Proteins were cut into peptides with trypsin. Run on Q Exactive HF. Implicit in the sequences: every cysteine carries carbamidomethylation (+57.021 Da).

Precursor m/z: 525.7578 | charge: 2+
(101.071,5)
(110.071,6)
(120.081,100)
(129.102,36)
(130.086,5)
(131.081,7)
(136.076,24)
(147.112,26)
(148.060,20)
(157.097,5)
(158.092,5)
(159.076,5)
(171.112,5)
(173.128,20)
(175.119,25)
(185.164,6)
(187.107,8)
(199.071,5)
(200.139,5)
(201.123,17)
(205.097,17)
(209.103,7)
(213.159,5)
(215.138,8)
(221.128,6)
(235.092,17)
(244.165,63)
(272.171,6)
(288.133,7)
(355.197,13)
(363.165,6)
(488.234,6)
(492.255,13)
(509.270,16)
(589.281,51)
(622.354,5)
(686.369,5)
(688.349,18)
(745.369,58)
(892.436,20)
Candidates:
- GTFGVTDEPK (99%)
PTMs: none; Molecular formula: C46H71N11O17; Precursor error: -1.8 ppm; Backbone bonds with an ion: 7 of 9; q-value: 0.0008; Protein: Beta-galactosidase (Glb1l2, A0A2B4SYI4); Position in protein: 534-543; Neutral mass: 1049.501 Da
Ion assignments: 147.112 y1+, 244.165 y2+, 488.234 y4+, 589.281 y5+, 688.349 y6+, 745.369 y7+, 892.436 y8+, 159.076 b2+, 363.165 b4+, 129.102 y1-H2O+, 130.086 y1-NH3+, 355.197 y3-H2O+, 288.133 b3-H2O+, 131.081 a2+, 157.097 int(GV), 173.128 int(VT-CO), 201.123 int(VT), 205.097 int(FG), 120.081 Imm-F